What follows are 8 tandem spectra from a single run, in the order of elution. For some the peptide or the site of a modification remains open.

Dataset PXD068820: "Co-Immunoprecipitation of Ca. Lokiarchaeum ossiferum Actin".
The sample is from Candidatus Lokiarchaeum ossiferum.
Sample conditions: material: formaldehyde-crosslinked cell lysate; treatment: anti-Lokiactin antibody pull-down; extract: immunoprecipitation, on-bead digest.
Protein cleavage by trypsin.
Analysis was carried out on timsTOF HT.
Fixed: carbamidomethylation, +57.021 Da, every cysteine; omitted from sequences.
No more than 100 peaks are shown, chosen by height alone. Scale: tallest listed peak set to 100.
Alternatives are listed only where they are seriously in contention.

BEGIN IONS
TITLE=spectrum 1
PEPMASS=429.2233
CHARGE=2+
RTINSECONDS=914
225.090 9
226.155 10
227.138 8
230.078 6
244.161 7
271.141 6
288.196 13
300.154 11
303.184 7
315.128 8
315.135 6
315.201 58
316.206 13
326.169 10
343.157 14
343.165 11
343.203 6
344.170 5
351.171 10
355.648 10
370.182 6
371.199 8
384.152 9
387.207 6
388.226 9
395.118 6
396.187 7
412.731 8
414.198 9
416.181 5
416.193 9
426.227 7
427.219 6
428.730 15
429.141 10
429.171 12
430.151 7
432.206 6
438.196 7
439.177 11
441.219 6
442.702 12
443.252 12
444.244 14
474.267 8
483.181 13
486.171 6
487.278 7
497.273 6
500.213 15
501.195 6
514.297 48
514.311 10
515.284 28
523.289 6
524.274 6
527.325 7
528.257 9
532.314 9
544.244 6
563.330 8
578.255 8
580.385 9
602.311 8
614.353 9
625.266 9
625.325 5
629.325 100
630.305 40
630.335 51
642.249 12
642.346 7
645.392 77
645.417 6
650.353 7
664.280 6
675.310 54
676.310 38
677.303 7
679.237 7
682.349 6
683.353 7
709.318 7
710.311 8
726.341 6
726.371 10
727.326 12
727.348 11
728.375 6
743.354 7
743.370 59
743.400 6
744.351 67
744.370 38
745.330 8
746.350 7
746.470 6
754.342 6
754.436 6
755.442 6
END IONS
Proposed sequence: LNDAQ(deam)APK
Estimated confidence: very strong
Bond coverage: 6 of 7; Source protein: Immunoglobulin G-binding protein A (spa, P38507)
Interpreted peaks: 226.155 y2-18, 227.138 y2-17, 244.161 y2, 315.201 y3, 316.206 y3 M+1, 343.165 b3, 344.170 b3 M+1, 396.187 b4-18, 414.198 b4, 427.219 y4-17, 444.244 y4, 515.284 y5, 630.305 y6, 726.341 y7-18, 727.326 y7-17, 744.351 y7

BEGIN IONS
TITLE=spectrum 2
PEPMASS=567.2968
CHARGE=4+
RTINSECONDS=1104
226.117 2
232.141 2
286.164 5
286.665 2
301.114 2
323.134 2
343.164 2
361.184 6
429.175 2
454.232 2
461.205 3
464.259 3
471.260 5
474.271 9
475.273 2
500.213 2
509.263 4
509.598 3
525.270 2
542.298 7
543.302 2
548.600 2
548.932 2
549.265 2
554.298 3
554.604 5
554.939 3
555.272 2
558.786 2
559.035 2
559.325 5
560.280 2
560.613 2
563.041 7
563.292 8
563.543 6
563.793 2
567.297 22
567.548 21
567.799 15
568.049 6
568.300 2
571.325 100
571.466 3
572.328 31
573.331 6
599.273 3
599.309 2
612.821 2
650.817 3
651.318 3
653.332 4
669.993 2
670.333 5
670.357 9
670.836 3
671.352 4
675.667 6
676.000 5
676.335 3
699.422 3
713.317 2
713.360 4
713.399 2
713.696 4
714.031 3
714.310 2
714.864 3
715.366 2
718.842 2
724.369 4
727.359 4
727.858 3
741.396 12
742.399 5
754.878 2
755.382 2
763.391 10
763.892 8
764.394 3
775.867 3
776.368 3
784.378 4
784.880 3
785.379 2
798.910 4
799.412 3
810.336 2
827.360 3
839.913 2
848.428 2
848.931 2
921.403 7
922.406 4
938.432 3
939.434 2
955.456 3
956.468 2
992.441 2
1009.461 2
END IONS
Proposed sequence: unknown

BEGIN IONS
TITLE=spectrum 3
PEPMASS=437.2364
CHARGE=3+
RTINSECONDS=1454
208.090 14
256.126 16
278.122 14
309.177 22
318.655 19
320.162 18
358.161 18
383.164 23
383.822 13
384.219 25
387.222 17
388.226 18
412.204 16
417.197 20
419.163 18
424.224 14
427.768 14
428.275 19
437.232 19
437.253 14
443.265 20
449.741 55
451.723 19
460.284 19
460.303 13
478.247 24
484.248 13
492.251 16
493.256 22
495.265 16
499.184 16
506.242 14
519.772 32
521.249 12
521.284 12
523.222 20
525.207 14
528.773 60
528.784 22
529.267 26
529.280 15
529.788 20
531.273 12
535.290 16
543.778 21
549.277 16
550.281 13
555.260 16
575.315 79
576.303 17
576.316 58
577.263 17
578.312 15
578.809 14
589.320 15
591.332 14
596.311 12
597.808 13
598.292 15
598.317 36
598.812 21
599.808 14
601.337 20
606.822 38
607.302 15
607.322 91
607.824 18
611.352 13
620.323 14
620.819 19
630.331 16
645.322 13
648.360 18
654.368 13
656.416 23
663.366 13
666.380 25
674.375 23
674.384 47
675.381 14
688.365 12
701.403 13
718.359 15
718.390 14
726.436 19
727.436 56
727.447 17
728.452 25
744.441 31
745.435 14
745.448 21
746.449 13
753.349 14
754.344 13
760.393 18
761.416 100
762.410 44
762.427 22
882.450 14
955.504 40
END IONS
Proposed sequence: PGVTGHSVDTIAR
Estimated confidence: very strong
Bond coverage: 9 of 12; Source protein: Methionine aminopeptidase 1, mitochondrial (NEF87_004617, A0ABY6HXT1)
Interpreted peaks: 318.655 b7^2, 437.232 precursor^3, 443.265 y4-17, 449.741 y8^2, 460.284 y4, 478.247 y9^2, 519.772 y10-18^2, 521.284 a6, 528.773 y10^2, 531.273 b6-18, 549.277 b6, 575.315 y5, 576.316 y5 M+1, 578.312 y11^2, 578.809 y11^2 M+1, 597.808 y12-18^2, 598.317 y12-17^2, 606.822 y12^2, 674.384 y6, 675.381 y6 M+1, 761.416 y7, 955.504 y9

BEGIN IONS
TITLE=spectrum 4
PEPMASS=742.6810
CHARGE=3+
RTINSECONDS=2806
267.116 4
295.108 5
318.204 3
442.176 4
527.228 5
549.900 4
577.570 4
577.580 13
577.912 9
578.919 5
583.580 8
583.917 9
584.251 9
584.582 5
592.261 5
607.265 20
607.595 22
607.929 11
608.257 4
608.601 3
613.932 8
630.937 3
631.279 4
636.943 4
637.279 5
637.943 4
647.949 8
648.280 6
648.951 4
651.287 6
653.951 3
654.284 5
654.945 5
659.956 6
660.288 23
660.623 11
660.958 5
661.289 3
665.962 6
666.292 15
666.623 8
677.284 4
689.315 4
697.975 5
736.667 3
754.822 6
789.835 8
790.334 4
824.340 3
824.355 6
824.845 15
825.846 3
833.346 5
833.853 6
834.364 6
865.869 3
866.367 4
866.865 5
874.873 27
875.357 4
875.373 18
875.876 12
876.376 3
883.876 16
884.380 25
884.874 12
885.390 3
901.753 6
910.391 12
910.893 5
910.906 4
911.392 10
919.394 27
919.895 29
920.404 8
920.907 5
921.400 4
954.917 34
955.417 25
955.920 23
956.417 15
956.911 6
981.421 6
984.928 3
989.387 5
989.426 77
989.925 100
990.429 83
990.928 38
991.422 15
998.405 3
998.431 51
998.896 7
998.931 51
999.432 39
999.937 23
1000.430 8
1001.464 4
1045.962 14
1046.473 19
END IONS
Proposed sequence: MYFLTAHHCGMGTASTAASIV
Estimated confidence: very strong
Bond coverage: 9 of 20; Source protein: Protease 1 (P15636)
Interpreted peaks: 267.116 a2, 295.108 b2, 318.204 y3, 442.176 b3, 736.667 precursor-18^3, 789.835 b14^2, 790.334 b14^2 M+1, 824.340 b15-18^2, 833.346 b15^2, 833.853 b15^2 M+1, 874.873 b16-18^2, 875.373 b16-18^2 M+1, 875.876 b16-18^2 M+2, 876.376 b16-18^2 M+3, 883.876 b16^2, 884.380 b16^2 M+1, 884.874 b16^2 M+2, 910.391 b17-18^2, 910.893 b17-18^2 M+1, 911.392 b17-18^2 M+2, 919.394 b17^2, 919.895 b17^2 M+1, 920.404 b17^2 M+2, 920.907 b17^2 M+3, 954.917 b18^2, 955.417 b18^2 M+1, 955.920 b18^2 M+2, 956.417 b18^2 M+3, 989.426 b19-18^2, 989.925 b19-18^2 M+1, 990.429 b19-18^2 M+2, 990.928 b19-18^2 M+3, 998.431 b19^2, 998.931 b19^2 M+1, 999.432 b19^2 M+2, 999.937 b19^2 M+3, 1001.464 b8, 1045.962 b20-18^2, 1046.473 b20-18^2 M+1

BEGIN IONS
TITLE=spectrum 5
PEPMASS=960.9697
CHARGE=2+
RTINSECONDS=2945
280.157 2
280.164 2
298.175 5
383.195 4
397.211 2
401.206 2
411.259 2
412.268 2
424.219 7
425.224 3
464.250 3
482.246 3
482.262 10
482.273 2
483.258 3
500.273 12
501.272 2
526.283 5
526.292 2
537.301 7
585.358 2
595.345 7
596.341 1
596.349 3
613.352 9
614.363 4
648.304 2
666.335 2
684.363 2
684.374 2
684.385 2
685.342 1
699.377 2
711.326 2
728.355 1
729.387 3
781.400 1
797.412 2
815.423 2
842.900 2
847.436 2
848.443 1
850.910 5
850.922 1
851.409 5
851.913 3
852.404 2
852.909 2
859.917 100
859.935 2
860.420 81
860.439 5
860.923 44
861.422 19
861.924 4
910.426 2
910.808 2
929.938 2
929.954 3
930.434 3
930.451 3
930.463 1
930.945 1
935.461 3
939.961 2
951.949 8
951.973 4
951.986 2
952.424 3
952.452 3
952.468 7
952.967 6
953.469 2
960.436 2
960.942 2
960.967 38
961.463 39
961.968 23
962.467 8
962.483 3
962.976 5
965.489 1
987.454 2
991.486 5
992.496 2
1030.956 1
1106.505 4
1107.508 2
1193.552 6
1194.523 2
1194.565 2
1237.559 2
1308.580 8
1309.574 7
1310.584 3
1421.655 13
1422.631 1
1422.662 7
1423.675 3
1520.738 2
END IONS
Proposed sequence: TTPTVLDSDGSYFLYNK
Estimated confidence: moderate
Interpreted peaks: 280.164 int(PTV-18), 298.175 int(PTV), 383.195 b4-18, 401.206 b4, 411.259 int(PTVL), 424.219 y3, 425.224 y3 M+1, 482.262 b5-18, 500.273 b5, 501.272 b5 M+1, 526.283 int(PTVLD), 537.301 y4, 585.358 a6, 595.345 b6-18, 596.349 b6-18 M+1, 613.352 b6, 684.374 y5, 711.326 y12^2, 797.412 b8-18, 815.423 b8, 847.436 y6, 848.443 y6 M+1, 850.910 y15-18^2, 851.409 y15-18^2 M+1, 851.913 y15-18^2 M+2, 859.917 y15^2, 860.420 y15^2 M+1, 860.923 y15^2 M+2, 861.422 y15^2 M+3, 910.426 y16^2, 930.434 b9, 951.949 precursor-18^2, 952.468 precursor-17^2, 952.967 precursor-17^2 M+1, 953.469 precursor-17^2 M+2, 960.967 precursor^2, 961.463 precursor^2 M+1, 961.968 precursor^2 M+2, 962.467 precursor^2 M+3, 987.454 b10, 991.486 y8, 992.496 y8 M+1, 1106.505 y9, 1107.508 y9 M+1, 1193.552 y10, 1194.565 y10 M+1, 1237.559 b12, 1308.580 y11, 1309.574 y11 M+1, 1310.584 y11 M+2, 1421.655 y12, 1422.662 y12 M+1, 1423.675 y12 M+2, 1520.738 y13

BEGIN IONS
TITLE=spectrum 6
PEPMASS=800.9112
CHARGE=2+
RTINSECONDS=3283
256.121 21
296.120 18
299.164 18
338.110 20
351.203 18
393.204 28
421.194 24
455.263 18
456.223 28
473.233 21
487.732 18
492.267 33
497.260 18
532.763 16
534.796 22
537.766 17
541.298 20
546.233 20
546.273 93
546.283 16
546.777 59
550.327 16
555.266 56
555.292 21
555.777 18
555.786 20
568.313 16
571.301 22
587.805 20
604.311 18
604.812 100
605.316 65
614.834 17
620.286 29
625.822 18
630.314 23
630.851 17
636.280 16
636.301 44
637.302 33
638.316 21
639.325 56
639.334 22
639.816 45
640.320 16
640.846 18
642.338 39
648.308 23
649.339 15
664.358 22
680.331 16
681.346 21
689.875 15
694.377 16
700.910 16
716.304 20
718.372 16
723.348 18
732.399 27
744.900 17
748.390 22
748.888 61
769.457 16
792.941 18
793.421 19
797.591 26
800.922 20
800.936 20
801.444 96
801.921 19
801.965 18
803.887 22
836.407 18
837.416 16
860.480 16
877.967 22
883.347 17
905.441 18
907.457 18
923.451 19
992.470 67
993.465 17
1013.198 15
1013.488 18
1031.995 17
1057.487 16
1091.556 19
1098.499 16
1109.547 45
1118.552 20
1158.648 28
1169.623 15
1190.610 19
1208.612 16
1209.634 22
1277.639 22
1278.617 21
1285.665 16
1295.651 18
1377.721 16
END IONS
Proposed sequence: QSSGLYSLSSVVSVTS
Estimated confidence: strong
Bond coverage: 7 of 15
Interpreted peaks: 393.204 y4, 473.233 b5, 492.267 y5, 636.301 b6, 637.302 b6 M+1, 836.407 b8, 837.416 b8 M+1, 860.480 y9-18, 905.441 b9-18, 923.451 b9, 992.470 b10-18, 993.465 b10-18 M+1, 1091.556 b11-18, 1109.547 b11, 1190.610 b12-18, 1208.612 b12, 1277.639 b13-18, 1278.617 b13-17, 1295.651 b13

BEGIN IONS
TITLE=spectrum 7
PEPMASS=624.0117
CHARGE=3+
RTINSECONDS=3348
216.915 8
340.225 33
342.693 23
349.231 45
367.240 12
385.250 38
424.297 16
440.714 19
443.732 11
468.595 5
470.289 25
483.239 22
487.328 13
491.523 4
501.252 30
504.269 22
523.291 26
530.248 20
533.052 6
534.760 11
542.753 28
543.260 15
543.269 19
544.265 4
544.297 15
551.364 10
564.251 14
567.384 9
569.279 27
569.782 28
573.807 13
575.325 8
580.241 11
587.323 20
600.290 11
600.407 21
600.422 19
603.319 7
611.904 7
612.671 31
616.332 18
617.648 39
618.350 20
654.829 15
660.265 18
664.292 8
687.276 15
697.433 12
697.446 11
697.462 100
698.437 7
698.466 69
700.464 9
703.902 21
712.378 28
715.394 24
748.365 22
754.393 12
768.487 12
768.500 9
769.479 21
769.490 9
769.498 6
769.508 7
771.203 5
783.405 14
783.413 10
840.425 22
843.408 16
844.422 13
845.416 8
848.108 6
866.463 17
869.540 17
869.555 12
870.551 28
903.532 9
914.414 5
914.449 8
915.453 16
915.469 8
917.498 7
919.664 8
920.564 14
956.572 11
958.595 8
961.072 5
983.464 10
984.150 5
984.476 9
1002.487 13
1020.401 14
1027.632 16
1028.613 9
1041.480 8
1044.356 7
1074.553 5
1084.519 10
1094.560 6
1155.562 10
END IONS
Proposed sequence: SNLHFLMASTAPLVLAGK
Estimated confidence: strong
Bond coverage: 8 of 17; Source protein: Tubulin-like protein CetZ (NEF87_000710, A0ABY6HLN7)
Interpreted peaks: 349.231 y7^2, 470.289 y5-17, 487.328 y5, 501.252 b9^2, 543.269 b10-17^2, 600.407 y6, 618.350 precursor-17^3, 697.462 y7, 698.466 y7 M+1, 712.378 b6, 768.500 y8, 769.498 y8 M+1, 843.408 b7, 869.540 y9, 914.449 b8, 956.572 y10, 983.464 b9-18, 984.476 b9-18 M+1, 1027.632 y11, 1084.519 b10-18, 1155.562 b11-18

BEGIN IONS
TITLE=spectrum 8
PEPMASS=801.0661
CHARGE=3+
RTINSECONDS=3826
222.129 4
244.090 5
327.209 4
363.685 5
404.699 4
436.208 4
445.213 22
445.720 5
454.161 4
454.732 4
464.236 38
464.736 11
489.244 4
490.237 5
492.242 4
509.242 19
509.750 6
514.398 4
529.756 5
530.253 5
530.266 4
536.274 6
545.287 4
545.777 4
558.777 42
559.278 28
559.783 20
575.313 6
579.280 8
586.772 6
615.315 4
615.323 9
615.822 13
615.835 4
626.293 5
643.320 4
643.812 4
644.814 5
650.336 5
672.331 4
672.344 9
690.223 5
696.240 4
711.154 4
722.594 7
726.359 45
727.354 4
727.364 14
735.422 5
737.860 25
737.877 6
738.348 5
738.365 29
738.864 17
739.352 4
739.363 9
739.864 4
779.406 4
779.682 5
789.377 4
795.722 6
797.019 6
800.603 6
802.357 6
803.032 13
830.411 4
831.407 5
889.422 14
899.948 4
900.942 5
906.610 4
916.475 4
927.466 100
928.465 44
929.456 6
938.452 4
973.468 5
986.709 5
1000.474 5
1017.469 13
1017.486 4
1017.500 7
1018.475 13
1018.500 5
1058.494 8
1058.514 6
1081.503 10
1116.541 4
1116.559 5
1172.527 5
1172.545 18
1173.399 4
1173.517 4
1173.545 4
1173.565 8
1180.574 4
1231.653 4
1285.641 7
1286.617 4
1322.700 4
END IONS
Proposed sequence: unknown